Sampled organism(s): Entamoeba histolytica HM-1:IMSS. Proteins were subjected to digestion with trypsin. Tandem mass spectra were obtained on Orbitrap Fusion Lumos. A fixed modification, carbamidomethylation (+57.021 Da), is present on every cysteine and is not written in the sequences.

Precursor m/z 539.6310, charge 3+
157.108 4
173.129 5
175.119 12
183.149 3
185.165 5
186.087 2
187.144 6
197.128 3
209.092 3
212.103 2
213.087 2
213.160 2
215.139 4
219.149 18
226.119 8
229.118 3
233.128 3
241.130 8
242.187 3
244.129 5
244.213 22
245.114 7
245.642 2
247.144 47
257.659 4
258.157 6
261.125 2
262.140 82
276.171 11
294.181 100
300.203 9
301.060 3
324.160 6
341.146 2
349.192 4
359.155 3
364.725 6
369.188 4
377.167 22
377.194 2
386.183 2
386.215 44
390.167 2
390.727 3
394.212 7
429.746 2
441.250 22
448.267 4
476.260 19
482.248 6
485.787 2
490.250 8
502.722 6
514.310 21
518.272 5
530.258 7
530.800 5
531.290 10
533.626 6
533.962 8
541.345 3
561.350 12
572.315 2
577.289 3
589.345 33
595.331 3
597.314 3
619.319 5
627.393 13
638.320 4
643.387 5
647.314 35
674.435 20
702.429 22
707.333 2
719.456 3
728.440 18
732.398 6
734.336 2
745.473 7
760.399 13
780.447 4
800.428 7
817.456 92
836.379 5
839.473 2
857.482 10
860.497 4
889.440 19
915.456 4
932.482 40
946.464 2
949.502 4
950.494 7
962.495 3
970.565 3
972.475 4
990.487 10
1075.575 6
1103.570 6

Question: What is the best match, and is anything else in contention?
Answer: TRPYEIETLKPNR
Certainty: 99%

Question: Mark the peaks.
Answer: y_1 at 175.119, y_3 at 386.215, y_4 at 514.310, y_4^2+ at 257.659, y_5 at 627.393, y_6 at 728.440, y_6^2+ at 364.725, y_7 at 857.482, y_8 at 970.565, y_8^2+ at 485.787, b_2 at 258.157, b_4 at 518.272, b_5 at 647.314, b_5^2+ at 324.160, b_6 at 760.399, b_7 at 889.440, b_8 at 990.487, b_9 at 1103.570, y_1-H2O at 157.108, y_3-NH3 at 369.188, y_7-H2O at 839.473, b_2-NH3 at 241.130, b_8-H2O at 972.475, a_5 at 619.319, a_6 at 732.398, a_8 at 962.495, a_9 at 1075.575, precursor-H2O^3+ at 533.626, int(PYE) at 390.167, precursor-H2O^3+ 13C at 533.962
Probably co-isolated: RGYVIIDDK (2+, m/z 539.80): y_2 at 262.140, y_3 at 377.167, b_3 at 377.194, b_4 at 476.260, y_4 at 490.250, b_5 at 589.345, b_6 at 702.429, b_7 at 817.456, b_8 at 932.482